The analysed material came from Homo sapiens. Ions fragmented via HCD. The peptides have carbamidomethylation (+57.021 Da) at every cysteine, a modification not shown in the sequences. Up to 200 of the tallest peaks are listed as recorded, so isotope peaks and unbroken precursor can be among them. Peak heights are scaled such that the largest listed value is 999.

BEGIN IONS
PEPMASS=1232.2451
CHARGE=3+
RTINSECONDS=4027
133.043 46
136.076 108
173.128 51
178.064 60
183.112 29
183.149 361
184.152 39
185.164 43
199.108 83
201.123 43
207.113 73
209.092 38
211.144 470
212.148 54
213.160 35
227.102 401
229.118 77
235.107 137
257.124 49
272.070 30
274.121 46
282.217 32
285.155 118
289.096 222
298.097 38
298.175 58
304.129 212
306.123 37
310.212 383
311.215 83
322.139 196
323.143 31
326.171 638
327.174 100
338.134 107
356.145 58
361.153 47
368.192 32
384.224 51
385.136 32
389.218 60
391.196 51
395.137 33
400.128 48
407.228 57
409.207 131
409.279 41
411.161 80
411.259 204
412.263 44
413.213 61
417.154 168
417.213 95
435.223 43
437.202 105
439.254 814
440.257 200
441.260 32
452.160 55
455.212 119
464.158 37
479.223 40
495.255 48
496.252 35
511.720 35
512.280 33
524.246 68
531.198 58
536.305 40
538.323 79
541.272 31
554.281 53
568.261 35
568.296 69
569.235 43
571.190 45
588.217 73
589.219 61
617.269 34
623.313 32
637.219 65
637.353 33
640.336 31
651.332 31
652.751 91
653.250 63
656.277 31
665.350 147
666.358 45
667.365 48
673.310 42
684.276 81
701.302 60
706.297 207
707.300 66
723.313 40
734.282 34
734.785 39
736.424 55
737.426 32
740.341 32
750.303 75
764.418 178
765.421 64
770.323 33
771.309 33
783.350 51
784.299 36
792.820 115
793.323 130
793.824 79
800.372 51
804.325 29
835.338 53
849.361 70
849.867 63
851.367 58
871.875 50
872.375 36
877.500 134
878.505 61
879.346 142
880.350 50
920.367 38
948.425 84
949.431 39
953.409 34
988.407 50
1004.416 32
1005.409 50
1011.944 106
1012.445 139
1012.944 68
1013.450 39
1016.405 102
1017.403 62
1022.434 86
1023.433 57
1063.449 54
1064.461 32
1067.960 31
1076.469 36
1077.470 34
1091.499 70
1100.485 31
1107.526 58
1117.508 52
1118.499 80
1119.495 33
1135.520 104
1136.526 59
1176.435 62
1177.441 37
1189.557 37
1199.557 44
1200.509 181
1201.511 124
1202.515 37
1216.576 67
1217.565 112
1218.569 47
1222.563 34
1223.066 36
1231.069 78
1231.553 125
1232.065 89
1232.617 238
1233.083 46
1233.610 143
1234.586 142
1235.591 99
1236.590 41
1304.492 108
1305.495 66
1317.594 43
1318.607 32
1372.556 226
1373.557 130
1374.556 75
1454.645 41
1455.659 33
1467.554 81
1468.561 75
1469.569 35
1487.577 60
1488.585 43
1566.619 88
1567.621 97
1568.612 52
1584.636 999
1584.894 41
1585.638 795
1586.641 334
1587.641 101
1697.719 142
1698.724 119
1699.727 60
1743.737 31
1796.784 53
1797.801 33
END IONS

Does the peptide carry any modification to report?
No.

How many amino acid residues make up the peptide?
The peptide has 32 residues.

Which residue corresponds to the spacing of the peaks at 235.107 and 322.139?
The peaks are 87.032 apart, matching serine (S) with residue mass 87.032.

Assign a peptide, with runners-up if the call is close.
1. YASICQQNGLVPIVEPEVIPDGDHDLEHCQYV: near certain, 99%

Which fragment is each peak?
mz,ion
133.04,imm. C(cam)
136.08,imm. Y
207.11,a2
235.11,b2
285.16,int NGL
304.13,b3-H2O
310.21,int LVP
311.22,int LVP iso1
322.14,b3
323.14,b3 iso1
326.17,int VEP
327.17,int VEP iso1
338.13,int EPE-H2O
356.15,int EPE
361.15,int SIC
384.22,int NGLV
385.14,int PDGD
391.20,y3-H2O
407.23,a4
409.21,y3
409.28,int VPIV
413.21,int QNGL
417.15,int CQQ
417.21,b4-H2O
435.22,b4
439.25,int PIVE
440.26,int PIVE iso1
441.26,int PIVE iso2
452.16,int CQY
455.21,int VEPE
531.20,int CQQN
536.31,int PIVEP
569.24,y4
589.22,int HCQY
637.22,int PDGDHD
651.33,int PEVIPD
665.35,int PIVEPE
666.36,int PIVEPE iso1
706.30,y5
707.30,y5 iso1
723.31,b6
792.82,y13(2+)
793.32,y13(2+) iso1
793.82,y13(2+) iso2
835.34,y6
849.36,y14(2+)
849.87,y14(2+) iso1
851.37,b7
948.43,y7
949.43,y7 iso1
1004.42,b9-H2O
1005.41,b9-NH3
1011.94,y17(2+)
1012.45,y17(2+) iso1
1012.94,y17(2+) iso2
1013.45,y17(2+) iso3
1022.43,b9
1023.43,b9 iso1
1063.45,y8
1064.46,y8 iso1
1067.96,y18-NH3(2+)
1076.47,y18(2+)
1107.53,a10
1117.51,b10-H2O
1118.50,b10-NH3
1119.50,b10-NH3 iso1
1135.52,b10
1136.53,b10 iso1
1200.51,y9
1201.51,y9 iso1
1202.52,y9 iso2
1216.58,b11-H2O
1217.57,b11-NH3
1218.57,b11-NH3 iso1
1222.56,y21-NH3(2+)
1223.07,y21-NH3(2+) iso1
1234.59,b11
1235.59,b11 iso1
1236.59,b11 iso2
1372.56,y11
1373.56,y11 iso1
1374.56,y11 iso2
1487.58,y12
1488.59,y12 iso1
1566.62,y13-H2O
1567.62,y13-NH3
1568.61,y13-NH3 iso1
1584.64,y13
1585.64,y13 iso1
1586.64,y13 iso2
1587.64,y13 iso3
1697.72,y14
1698.72,y14 iso1
1699.73,y14 iso2
1796.78,y15
1797.80,y15 iso1